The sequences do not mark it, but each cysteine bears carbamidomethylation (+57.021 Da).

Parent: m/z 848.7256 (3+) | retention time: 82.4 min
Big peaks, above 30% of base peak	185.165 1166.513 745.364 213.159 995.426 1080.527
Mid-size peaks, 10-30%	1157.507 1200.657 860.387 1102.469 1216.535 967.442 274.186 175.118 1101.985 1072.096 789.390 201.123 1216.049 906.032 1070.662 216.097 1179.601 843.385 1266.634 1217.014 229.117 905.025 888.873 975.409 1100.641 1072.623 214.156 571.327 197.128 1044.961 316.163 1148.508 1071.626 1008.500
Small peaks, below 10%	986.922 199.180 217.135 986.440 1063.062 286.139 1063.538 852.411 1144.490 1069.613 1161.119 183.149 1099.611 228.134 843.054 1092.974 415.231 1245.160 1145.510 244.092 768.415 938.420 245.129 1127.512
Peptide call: IVENVNVIIATYSDDDGPMGEVR and a calcium ion in place of two protons (+37.947 Da), position not fixed by the fragments (0.90)
Protein: Tr-type G domain-containing protein (A0A7M7G7I0); Location: 185-207; Taxon: Nasonia vitripennis
Marked peaks: 175.118 [y1]; 274.186 [y2]; 745.364 [y7]; 860.387 [y8]; 975.409 [y9]; 888.873 [y16 2+]; 995.426 [y18 2+]; 1044.961 [y19 2+]; 1101.985 [y20 2+]; 1166.513 [y21 2+]; 1216.049 [y22 2+]; 213.159 [b2]; 768.415 [b7]; 986.922 [y18-NH3 2+]; 1092.974 [y20-H2O 2+]; 1157.507 [y21-H2O 2+]; 185.165 [a2]; 843.054 [precursor-NH3 3+]; 201.123 [int. VE-CO]; 216.097 [int. EN-CO]; 229.117 [int. VE]; 244.092 [int. EN]; 286.139 [int. GEV]; 843.385 [precursor-NH3 3+ iso1]

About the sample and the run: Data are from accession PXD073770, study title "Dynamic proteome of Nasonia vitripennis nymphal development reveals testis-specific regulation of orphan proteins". The sample was taken from Nasonia vitripennis. Enzymatic digestion was performed using trypsin. The measurements were made on Q Exactive HF.